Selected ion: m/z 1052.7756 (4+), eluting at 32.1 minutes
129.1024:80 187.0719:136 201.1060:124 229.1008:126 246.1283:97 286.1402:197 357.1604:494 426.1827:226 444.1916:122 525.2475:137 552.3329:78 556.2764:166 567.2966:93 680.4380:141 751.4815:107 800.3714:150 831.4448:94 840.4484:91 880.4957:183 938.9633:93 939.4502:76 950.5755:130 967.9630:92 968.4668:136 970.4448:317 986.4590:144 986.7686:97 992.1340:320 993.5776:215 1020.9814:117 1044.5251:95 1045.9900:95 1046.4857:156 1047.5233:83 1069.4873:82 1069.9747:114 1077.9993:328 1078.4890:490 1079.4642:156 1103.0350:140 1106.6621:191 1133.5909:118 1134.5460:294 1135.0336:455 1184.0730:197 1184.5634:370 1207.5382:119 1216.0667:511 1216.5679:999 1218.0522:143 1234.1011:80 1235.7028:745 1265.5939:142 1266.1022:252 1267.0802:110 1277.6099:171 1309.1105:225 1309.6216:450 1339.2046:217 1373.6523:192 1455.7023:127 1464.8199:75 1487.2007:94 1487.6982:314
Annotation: 187.0719 is b2; 286.1402 is b3; 357.1604 is PMQ internal; 444.1916 is PMQS internal; 556.2764 is b6; 567.2966 is y9^2; 800.3714 is y13^2; 831.4448 is b16-NH3^2; 880.4957 is b9; 970.4448 is y16^2; 993.5776 is b10; 1020.9814 is y17^2; 1045.9900 is y18-CH4SO^2; 1046.4857 is y18-CH4SO^2 iso1; 1069.4873 is y18-NH3^2; 1077.9993 is y18^2; 1106.6621 is b11; 1133.5909 is y9; 1134.5460 is y19^2; 1184.0730 is y20-CH4SO^2; 1207.5382 is y20-NH3^2; 1216.0667 is y20^2; 1216.5679 is y20^2 iso1; 1235.7028 is b12; 1265.5939 is y21^2; 1266.1022 is y21^2 iso1; 1309.1105 is y22^2; 1309.6216 is y22^2 iso1; 1487.2007 is y25^2; 1487.6982 is y25^2 iso1
Candidate: DAVAQAKPVLLEPMQSVYINTPQDYMGDGM(ox)KEINNRR (90%)
Modified residues: oxidation on M30; Intensity explained: 59%; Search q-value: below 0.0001; From protein: Elongation factor 2 (fusA, Q6LXI2); Residues: 619-655; Species: Methanococcus maripaludis

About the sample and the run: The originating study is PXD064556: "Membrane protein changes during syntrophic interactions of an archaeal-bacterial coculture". The study's record names Nitratidesulfovibrio vulgaris str. Hildenborough and Methanococcus maripaludis S2. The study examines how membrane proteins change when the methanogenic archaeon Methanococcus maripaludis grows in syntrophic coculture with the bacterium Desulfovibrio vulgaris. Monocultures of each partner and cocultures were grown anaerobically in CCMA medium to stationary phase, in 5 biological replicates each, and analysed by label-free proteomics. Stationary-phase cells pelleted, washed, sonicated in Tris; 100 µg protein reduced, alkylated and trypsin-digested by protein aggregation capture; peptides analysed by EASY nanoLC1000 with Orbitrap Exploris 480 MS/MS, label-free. Conditions of this sample: treatment: monoculture; material: whole cells; medium: CCMA medium, anaerobic, 37 °C; time: stationary phase. enzyme=trypsin. Spectra were recorded on Orbitrap Exploris 480 using HCD fragmentation.